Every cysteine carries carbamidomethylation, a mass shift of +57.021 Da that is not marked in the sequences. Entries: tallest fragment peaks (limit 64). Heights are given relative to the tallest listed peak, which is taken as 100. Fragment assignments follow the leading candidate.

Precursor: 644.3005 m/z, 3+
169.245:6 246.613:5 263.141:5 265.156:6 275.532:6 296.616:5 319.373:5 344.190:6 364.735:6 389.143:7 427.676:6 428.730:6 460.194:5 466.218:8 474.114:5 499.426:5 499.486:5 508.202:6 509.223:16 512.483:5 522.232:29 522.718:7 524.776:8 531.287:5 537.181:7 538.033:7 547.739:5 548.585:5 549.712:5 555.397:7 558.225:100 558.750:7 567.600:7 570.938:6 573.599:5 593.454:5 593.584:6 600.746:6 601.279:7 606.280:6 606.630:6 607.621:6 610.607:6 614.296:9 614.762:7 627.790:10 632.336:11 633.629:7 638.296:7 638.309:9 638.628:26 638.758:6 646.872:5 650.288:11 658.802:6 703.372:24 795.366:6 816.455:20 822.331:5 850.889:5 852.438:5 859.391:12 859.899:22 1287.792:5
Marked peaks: y4+ (531.29) | y5+ +T (632.34) | y6+ +A (703.37) | y7+ +I (816.46) | y9++ +FD(+37.95) (558.75) | y11++ +SI (658.80) | y13++ +IC (795.37) | y14++ +Q (859.39) | y10-H2O++ (606.28) | y11-NH3++ (650.29) | y14-NH3++ (850.89) | parent-H2O+++ (638.30) | parent-NH3+++ (638.63) | y14++ iso1 (859.90)
Best match: NVQICSIFDIATELNR + a calcium ion in place of two protons (+37.947 Da) (site open) [90%]
Protein: Lipoamide acyltransferase component of branched-chain alpha-keto acid dehydrogenase complex, mitochondrial (DBT, P11182)
Position in protein: 361-376
Taxon: Homo sapiens

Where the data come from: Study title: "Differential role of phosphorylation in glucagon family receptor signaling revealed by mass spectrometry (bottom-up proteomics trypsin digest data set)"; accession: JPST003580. Sample: Homo sapiens. Sample details: strain: FreeStyle 293-F; material: cells; treatment: glucagon (1-29); dose: 1 µM; time: 10 min. Enzyme: trypsin.